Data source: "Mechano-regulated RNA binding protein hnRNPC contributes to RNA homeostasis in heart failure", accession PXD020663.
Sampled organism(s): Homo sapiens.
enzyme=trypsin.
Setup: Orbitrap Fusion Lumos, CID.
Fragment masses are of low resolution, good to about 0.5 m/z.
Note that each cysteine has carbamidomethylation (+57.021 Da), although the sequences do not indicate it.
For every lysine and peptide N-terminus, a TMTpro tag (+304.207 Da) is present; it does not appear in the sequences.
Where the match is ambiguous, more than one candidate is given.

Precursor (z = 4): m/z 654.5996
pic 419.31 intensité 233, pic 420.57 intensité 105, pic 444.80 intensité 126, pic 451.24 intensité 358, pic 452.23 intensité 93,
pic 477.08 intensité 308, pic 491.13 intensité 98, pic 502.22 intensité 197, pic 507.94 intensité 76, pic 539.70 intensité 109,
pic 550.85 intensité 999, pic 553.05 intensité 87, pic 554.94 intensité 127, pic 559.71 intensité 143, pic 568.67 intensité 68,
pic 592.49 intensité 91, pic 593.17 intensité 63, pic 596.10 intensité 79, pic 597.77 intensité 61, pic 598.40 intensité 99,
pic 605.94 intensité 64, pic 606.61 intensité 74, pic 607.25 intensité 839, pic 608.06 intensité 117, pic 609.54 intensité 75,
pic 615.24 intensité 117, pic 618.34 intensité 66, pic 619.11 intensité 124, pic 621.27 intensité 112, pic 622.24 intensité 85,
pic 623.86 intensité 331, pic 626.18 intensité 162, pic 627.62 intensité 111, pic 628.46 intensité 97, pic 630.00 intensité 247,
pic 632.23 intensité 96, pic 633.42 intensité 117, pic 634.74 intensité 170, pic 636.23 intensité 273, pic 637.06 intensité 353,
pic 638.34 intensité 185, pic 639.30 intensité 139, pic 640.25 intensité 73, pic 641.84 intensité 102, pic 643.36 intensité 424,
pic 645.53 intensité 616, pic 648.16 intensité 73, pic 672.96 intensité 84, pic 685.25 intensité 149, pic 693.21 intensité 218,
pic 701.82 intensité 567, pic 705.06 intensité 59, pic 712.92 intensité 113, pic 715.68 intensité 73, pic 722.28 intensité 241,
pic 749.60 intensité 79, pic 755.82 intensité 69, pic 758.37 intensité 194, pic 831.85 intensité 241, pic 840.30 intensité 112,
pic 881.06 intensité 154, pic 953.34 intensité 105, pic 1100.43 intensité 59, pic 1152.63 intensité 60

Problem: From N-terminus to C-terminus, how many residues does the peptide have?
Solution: 17 amino acid residues.

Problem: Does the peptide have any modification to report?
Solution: Nope.

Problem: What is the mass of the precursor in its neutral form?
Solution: Using (m/z − 1.00728) × 4, the mass is 2614.369 Da.

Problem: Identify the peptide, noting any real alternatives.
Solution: AESTFLFLVGQDDHNWK
Assignment confidence: 99%

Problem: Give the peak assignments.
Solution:
444.80: y4^2+
451.24: y1
452.23: y1 M+1
477.08: a2
502.22: y5^2+
550.85: b7^2+
554.94: y11^3+
559.71: y6^2+
598.40: b8-H2O^2+
607.25: b8^2+
623.86: y7^2+
637.06: y2
641.84: y13^3+
643.36: y8-H2O^2+
685.25: b10^2+
693.21: b4
701.82: y9^2+
758.37: y10^2+
831.85: y11^2+
840.30: b5
953.34: b6

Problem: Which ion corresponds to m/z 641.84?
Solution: Ion: y13^3+. m/z: 641.84. Corresponds to the last 13 residues (FLFLVGQDDHNWK), charge 3+.

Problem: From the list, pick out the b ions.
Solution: b4, b5, b6, b7, b8 and b10.